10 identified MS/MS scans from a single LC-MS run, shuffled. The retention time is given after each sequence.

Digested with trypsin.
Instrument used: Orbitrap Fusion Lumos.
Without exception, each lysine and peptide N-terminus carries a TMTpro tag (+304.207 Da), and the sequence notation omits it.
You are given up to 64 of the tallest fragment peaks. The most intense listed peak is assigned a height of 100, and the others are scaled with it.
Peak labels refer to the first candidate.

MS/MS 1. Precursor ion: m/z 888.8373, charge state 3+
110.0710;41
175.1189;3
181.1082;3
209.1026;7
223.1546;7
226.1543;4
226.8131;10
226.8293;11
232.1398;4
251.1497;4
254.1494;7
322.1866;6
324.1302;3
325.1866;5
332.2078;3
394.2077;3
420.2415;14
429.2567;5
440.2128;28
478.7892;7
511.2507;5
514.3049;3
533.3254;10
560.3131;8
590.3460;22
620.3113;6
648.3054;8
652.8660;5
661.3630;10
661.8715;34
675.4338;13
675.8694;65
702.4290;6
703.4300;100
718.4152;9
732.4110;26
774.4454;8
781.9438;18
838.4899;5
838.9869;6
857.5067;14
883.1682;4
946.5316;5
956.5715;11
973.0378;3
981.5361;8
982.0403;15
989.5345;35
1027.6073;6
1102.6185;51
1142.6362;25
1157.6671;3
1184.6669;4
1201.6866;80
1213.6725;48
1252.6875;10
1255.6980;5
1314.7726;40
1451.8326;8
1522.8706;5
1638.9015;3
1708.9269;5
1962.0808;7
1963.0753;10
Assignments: imm(H) 110.0710, y1 175.1189, int AH-CO 181.1082, int AH 209.1026, int HI-CO 223.1546, y2 232.1398, int HI 251.1497, int PGV 254.1494, int AHI 322.1866, int DAH 324.1302, int GLPG 325.1866, b1 420.2415, int PGVAD 440.2128, int PGVADA 511.2507, b2 533.3254, y5 560.3131, b3 590.3460, y6 661.3630, a4 675.4338, b11++ 675.8694, b4 703.4300, b12++ 732.4110, y7 774.4454, b13++ 781.9438, b14++ 838.4899, b14++ M+1 838.9869, b6 857.5067, precursor-NH3+++ 883.1682, b7 956.5715, y19++ 981.5361, y19++ M+1 982.0403, y9 989.5345, b8 1027.6073, y10 1102.6185, b9 1142.6362, y11-NH3 1184.6669, y11 1201.6866, b10 1213.6725, y12 1314.7726, y13 1451.8326, y14 1522.8706, y16 1708.9269, y19 1962.0808, y19 M+1 1963.0753
Interpretation: DIGLPGVADAHIVLTNLTSQIGR
Estimated probability: 0.99
tR = 89.7 min

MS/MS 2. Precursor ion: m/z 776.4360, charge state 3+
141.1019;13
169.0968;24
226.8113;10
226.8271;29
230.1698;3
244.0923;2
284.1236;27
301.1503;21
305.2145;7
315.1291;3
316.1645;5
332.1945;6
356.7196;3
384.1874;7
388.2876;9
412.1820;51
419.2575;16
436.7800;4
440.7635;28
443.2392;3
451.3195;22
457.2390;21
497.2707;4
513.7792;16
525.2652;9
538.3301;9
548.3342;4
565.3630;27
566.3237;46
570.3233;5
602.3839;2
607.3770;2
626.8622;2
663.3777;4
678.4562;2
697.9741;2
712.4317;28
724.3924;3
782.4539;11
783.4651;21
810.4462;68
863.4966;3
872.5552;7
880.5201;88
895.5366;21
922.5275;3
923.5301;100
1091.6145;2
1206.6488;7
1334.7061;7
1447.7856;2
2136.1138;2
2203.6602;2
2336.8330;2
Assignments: int PA-CO 141.1019, int PA 169.0968, int DQ 244.0923, int PAD 284.1236, tag ion 305.2145, int ADQ 315.1291, int PAF 316.1645, y3++ 356.7196, int PADQ 412.1820, b1 419.2575, y5++ 440.7635, y1 451.3195, int PADQI 525.2652, a2 538.3301, y2-NH3 548.3342, y2 565.3630, b2 566.3237, b3 663.3777, y3 712.4317, a4 782.4539, y4 783.4651, b4 810.4462, y5-NH3 863.4966, y5 880.5201, a5 895.5366, b5 923.5301, b7 1091.6145, b8 1206.6488, b9 1334.7061, b10 1447.7856
Interpretation: NFPFLPADQIPAFNK
Estimated probability: 0.99
tR = 89.0 min

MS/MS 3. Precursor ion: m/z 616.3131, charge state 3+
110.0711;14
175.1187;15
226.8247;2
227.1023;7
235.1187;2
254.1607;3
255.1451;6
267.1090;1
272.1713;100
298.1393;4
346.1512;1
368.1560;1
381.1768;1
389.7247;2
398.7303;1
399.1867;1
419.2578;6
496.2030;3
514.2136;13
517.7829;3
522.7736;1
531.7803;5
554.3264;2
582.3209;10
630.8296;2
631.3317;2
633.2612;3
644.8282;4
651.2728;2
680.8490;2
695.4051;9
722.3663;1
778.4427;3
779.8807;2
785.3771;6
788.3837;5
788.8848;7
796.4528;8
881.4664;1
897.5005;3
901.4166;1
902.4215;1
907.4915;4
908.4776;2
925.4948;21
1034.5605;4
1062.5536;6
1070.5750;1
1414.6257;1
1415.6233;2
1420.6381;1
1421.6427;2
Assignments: imm(H) 110.0711, y1 175.1187, int PE 227.1023, int HP 235.1187, y2-H2O 254.1607, y2-NH3 255.1451, int EH 267.1090, y2 272.1713, int PEA 298.1393, int TEH 368.1560, int PEAT 399.1867, b1 419.2578, int PEATD 514.2136, b6-H2O++ 522.7736, b6++ 531.7803, a2 554.3264, b2 582.3209, b8++ 644.8282, b3 695.4051, b4-H2O 778.4427, y7 785.3771, b11++ 788.3837, b11++ M+1 788.8848, b4 796.4528, a5 897.5005, b5-H2O 907.4915, b5 925.4948, a6 1034.5605, b6 1062.5536
Interpretation: NYLTEHPEATDPR
Estimated probability: 0.99
tR = 44.6 min

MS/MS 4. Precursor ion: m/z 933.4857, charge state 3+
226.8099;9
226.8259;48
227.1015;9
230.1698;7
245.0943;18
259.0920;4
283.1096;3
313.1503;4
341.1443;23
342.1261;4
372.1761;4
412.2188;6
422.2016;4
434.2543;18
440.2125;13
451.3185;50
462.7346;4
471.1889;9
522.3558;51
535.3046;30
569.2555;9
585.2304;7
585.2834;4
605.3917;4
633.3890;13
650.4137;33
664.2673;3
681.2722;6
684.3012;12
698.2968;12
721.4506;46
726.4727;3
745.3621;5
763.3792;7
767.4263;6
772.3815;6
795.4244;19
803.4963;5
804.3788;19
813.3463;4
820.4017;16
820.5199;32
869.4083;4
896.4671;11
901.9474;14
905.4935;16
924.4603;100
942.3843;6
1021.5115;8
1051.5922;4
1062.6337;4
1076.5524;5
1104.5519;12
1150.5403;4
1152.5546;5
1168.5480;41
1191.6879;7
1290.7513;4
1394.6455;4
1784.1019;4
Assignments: int EP 227.1015, int PM[Oxidation] 245.0943, int EE 259.0920, int PEN 341.1443, int EEI 372.1761, b1 434.2543, int PENV 440.2125, y1 451.3185, int EPM[Oxidation]P 471.1889, y2 522.3558, b2 535.3046, int PENVE 569.2555, int PM[Oxidation]PEN 585.2304, y3-NH3 633.3890, y3 650.4137, int PM[Oxidation]PENV 684.3012, int PENVEE 698.2968, y4 721.4506, y11++ 767.4263, b4 795.4244, y5-NH3 803.4963, y5 820.5199, a5 896.4671, b5 924.4603, b6 1021.5115, y7 1062.6337, b7-CH4SO 1104.5519, b7-H2O 1150.5403, b7 1168.5480, y8 1191.6879, y9 1290.7513, b9 1394.6455
Interpretation: ETPYEPM[Oxidation]PENVEEIVAQAK
Estimated probability: 0.99
tR = 79.4 min

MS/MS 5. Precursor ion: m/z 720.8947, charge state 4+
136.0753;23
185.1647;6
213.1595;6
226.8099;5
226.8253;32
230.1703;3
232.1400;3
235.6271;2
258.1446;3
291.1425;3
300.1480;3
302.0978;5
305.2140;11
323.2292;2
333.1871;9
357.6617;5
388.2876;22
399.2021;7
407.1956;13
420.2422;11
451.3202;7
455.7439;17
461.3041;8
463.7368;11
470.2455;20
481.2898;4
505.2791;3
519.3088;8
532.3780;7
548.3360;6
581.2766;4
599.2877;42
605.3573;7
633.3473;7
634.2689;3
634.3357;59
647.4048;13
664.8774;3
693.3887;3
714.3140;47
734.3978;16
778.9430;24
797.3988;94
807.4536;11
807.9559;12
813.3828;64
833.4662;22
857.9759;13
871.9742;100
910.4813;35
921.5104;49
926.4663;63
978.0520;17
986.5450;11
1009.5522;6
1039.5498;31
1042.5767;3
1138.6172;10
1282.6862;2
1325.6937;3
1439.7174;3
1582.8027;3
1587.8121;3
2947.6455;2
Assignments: imm(Y) 136.0753, int IV-CO 185.1647, int IV 213.1595, y2 232.1400, y4++ 235.6271, y5-H2O++ 291.1425, y5++ 300.1480, int DGE 302.0978, tag ion 305.2140, y3 333.1871, y6++ 357.6617, y7++ 407.1956, b1 420.2422, y8++ 463.7368, y4 470.2455, b2 519.3088, int VK 532.3780, int KD 548.3360, y5-H2O 581.2766, y5 599.2877, int KDG 605.3573, b3 634.3357, int VKD 647.4048, y6 714.3140, int KDGE 734.3978, b8++ 778.9430, b4 797.3988, b9++ 807.4536, b9++ M+1 807.9559, y7 813.3828, b10++ 871.9742, b5 910.4813, b11++ 921.5104, y8 926.4663, b12++ 978.0520, b6 1009.5522, y9 1039.5498, y16++ 1042.5767, y10 1138.6172, y13 1439.7174
Interpretation: DVDYIVKDGEVIIVDEHTGR
Estimated probability: 0.99
tR = 74.6 min

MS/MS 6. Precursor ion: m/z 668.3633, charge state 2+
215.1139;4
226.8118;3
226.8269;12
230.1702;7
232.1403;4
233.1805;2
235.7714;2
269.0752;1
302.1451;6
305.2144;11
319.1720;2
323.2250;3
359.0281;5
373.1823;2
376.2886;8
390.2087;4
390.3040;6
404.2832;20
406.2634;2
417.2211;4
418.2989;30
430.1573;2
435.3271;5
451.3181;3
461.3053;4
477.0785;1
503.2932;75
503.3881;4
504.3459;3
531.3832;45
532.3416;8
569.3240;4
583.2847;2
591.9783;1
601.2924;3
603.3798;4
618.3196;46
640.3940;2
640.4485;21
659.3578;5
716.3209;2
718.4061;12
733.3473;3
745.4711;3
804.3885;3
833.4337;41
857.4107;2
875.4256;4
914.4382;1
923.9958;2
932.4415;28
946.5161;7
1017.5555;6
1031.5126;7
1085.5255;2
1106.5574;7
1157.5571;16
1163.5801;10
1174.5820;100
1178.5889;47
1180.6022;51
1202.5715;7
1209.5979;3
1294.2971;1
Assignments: y2-NH3 215.1139, y2 232.1403, y3-NH3 302.1451, tag ion 305.2144, y3 319.1720, y4-NH3 373.1823, a1 376.2886, y4 390.2087, b1 404.2832, b2 461.3053, y5 503.2932, a3 504.3459, b3 532.3416, y6-NH3 601.2924, b4 603.3798, y6 618.3196, precursor-H2O++ 659.3578, y7-NH3 716.3209, b5 718.4061, y7 733.3473, y8 804.3885, b6 833.4337, y9-H2O 857.4107, y9 875.4256, y10-H2O 914.4382, y10 932.4415, b7 946.5161, b8 1017.5555
Interpretation: VGAADDLASGR
Estimated probability: 0.99
tR = 46.4 min

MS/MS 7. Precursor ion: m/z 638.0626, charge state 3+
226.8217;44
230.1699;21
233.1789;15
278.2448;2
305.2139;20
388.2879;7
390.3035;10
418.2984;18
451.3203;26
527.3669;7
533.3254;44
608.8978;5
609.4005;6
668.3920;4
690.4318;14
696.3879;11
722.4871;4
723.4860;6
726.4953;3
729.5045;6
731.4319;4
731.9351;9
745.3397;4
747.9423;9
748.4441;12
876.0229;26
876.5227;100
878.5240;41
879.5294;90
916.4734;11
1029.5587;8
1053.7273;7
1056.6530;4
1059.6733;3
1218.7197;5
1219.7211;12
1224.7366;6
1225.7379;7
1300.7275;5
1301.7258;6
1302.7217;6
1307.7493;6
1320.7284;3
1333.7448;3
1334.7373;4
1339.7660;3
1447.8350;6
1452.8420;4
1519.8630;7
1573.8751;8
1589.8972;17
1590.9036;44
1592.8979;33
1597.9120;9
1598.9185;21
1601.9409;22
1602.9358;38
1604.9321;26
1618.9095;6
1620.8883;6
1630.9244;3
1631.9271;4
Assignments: tag ion 305.2139, a1 390.3035, b1 418.2984, y1 451.3203, y4++ 527.3669, b2 533.3254, y5++ 608.8978, y5++ M+1 609.4005, a3 668.3920, y6++ 690.4318, b3 696.3879, b7++ 731.4319, y7++ 747.9423, y7++ M+1 748.4441, b5 916.4734, b6 1029.5587, y4 1053.7273
Interpretation: LDYYGLKK
Estimated probability: 0.99
tR = 66.5 min

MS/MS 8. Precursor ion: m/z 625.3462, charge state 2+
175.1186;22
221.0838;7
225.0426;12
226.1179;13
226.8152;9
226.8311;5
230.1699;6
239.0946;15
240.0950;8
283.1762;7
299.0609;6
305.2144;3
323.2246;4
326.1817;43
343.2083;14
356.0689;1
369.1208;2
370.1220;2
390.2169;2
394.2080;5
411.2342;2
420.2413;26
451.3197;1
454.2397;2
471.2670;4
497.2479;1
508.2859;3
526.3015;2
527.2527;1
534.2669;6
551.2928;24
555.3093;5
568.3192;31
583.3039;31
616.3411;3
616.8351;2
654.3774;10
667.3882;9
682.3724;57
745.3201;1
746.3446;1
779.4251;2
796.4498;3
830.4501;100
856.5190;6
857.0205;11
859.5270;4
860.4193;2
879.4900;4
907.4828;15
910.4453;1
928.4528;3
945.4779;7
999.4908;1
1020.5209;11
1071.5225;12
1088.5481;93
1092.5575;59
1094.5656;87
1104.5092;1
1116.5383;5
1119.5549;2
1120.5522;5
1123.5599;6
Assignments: y1 175.1186, int PQ 226.1179, tag ion 305.2144, y3-NH3 326.1817, y3 343.2083, int PQPA 394.2080, b1 420.2413, y4-NH3 454.2397, y4 471.2670, y5-NH3 551.2928, a2 555.3093, y5 568.3192, b2 583.3039, precursor-H2O++ 616.3411, precursor-NH3++ 616.8351, a3 654.3774, y6 667.3882, b3 682.3724, b4 779.4251, y7 830.4501, a5 879.4900, b5 907.4828
Interpretation: DYVPQPAR
Estimated probability: 0.99
tR = 43.8 min

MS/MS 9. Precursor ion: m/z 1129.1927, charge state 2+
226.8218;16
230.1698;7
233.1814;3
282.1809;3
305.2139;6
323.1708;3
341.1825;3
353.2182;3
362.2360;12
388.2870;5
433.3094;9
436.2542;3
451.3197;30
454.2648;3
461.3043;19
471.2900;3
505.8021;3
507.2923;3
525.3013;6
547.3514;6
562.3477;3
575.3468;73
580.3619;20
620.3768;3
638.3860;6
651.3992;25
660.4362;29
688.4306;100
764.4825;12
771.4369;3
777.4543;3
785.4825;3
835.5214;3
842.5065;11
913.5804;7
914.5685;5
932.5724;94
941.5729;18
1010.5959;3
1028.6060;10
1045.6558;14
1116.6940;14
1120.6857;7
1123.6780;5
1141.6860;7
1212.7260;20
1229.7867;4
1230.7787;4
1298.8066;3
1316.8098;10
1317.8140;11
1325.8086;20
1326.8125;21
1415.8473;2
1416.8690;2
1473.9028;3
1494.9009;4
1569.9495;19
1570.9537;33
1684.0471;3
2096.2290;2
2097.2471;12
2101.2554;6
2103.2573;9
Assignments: int ALP 282.1809, tag ion 305.2139, int PGVS 341.1825, int ALPA 353.2182, b1 362.2360, a2 433.3094, y1 451.3197, int PGVSI 454.2648, b2 461.3043, int PGVSIA 525.3013, a3 547.3514, y2-H2O 562.3477, b3 575.3468, y2 580.3619, y3 651.3992, a4 660.4362, b4 688.4306, y4 764.4825, b5 785.4825, y5 835.5214, b6 842.5065, a7 913.5804, y6-H2O 914.5685, y6 932.5724, b7 941.5729, b8-H2O 1010.5959, b8 1028.6060, y7 1045.6558, y8 1116.6940, precursor-NH3++ 1120.6857, b9-H2O 1123.6780, b9 1141.6860, b10 1212.7260, y9 1229.7867, y10-H2O 1298.8066, y10 1316.8098, y10 M+1 1317.8140, b11 1325.8086, b11 M+1 1326.8125, y13 1569.9495, y13 M+1 1570.9537
Interpretation: GVNLPGVSIALPALAEK
Estimated probability: 0.99
tR = 89.0 min

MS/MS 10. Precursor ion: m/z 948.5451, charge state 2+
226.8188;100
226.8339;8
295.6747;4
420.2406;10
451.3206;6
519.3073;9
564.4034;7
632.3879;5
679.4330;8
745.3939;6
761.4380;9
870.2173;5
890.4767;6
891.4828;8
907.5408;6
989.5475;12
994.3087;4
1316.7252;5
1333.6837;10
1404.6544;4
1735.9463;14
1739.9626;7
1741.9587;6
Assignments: b1 420.2406, y1 451.3206, b2 519.3073, y2 564.4034, b3 632.3879, y3 679.4330, b4 761.4380, b5 890.4767, y5 907.5408, b6 989.5475
Interpretation: DVLEEVIDDLK
Estimated probability: 0.99
tR = 93.5 min